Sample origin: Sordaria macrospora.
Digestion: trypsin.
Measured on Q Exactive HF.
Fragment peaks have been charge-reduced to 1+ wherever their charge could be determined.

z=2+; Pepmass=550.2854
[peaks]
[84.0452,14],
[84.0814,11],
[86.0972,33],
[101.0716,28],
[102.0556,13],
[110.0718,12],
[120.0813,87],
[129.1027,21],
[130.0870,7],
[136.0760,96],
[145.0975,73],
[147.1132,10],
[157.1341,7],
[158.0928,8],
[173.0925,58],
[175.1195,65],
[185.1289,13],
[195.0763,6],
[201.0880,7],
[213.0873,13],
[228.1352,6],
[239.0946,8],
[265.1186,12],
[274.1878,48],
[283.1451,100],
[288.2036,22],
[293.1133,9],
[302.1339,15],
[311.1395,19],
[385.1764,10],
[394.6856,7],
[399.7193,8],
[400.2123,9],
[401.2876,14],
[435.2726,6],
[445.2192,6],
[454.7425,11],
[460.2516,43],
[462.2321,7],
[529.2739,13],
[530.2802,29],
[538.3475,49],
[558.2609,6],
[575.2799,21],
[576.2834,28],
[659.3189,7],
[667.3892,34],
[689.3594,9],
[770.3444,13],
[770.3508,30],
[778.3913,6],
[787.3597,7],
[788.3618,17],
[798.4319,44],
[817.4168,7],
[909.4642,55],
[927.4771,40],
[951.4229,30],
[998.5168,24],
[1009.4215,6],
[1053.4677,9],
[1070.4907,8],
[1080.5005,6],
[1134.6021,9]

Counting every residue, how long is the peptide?
Residues: 9.

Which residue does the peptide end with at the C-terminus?
R, arginine.

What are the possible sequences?
TAQ[+0.9840]MEHILR (very strong, 99%)

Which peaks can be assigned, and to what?
84.05	E-18 immonium
86.10	L/I immonium
102.06	E immonium
110.07	H immonium
145.10	a_2
158.09	y_1-17
173.09	b_2
175.12	y_1
288.20	y_2
302.13	b_3
399.72	y_6(2+)
401.29	y_3
538.35	y_4
667.39	y_5
798.43	y_6
909.46	y_7-18
927.48	y_7
998.52	y_8

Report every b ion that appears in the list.
b2 and b3.

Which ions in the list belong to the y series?
y1, y2, y3, y4, y5, y6, y7 and y8.

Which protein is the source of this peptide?
Biotin carboxylase (SMACR_09567, A0A8S8ZG96), residues 1035 to 1043.